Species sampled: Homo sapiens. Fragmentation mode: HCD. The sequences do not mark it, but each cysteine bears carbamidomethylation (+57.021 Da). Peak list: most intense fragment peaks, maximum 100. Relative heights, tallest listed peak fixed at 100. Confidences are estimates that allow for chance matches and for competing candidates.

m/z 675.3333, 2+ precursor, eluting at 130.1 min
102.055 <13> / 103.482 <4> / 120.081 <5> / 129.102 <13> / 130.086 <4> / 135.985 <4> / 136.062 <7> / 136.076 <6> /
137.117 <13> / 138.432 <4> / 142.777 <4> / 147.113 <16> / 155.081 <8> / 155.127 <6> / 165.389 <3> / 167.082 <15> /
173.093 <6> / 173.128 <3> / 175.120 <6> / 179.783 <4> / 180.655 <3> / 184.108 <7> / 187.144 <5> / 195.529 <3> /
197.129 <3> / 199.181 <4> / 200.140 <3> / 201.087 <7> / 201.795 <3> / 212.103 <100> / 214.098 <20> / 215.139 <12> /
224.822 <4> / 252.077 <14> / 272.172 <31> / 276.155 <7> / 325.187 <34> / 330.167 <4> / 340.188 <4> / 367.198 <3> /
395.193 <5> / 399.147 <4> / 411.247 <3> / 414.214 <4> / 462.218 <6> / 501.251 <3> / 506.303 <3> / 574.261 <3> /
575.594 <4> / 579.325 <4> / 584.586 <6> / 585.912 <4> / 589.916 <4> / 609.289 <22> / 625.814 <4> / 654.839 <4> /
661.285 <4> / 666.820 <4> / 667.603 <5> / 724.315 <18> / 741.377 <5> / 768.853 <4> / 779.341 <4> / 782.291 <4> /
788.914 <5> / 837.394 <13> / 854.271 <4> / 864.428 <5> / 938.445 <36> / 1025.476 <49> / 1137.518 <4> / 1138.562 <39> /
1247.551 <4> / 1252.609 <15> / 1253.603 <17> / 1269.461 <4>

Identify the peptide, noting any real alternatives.
PNLSTLDFGEEK 0.99

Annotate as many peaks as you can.
mz,ion
147.113,y1 +K
276.155,y2 +E
462.218,y4 +GE
609.289,y5 +F
724.315,y6 +D
837.394,y7 +L
938.445,y8 +T
1025.476,y9 +S
1138.562,y10 +L
1252.609,y11 +N
212.103,b2 +PN
325.187,b3 +L
741.377,b7
129.102,y1-H2O
130.086,y1-NH3
395.193,b4-NH3
184.108,a2
666.820,parent-NH3^2+
187.144,internal-TL-CO
197.129,internal-TL-H2O
215.139,internal-TL
330.167,internal-TLD
102.055,immonium E
120.081,immonium F
1253.603,y11 13C

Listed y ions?
y1, y2, y4, y5, y6, y7, y8, y9, y10 and y11.

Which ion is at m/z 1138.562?
The peak at m/z 1138.562 is the ion y10, which here means the last 10 residues (LSTLDFGEEK), charge 1+.

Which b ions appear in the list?
b2, b3 and b7.